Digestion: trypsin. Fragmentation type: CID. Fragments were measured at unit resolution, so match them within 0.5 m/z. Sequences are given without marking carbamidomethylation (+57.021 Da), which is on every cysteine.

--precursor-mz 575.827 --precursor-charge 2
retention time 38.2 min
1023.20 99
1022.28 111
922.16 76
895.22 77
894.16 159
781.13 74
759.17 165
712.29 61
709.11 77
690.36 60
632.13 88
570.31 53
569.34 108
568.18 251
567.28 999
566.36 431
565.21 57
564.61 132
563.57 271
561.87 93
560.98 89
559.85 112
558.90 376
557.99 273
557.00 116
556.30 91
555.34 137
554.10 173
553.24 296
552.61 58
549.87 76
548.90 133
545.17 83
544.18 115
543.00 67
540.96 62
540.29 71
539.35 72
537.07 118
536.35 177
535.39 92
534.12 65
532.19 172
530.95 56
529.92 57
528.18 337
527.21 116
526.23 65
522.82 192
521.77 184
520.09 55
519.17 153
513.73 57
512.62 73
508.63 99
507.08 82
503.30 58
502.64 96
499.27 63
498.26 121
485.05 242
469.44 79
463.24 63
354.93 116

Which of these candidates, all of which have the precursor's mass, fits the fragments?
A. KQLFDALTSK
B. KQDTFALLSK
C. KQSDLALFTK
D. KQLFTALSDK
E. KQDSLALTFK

A
Count of matched b and y ions: 6 for A, 4 for B, 4 for C, 4 for D and 4 for E.

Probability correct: 95%
Fragment ions: 519.17 y5, 567.28 parent-H2O++, 520.09 y5 13C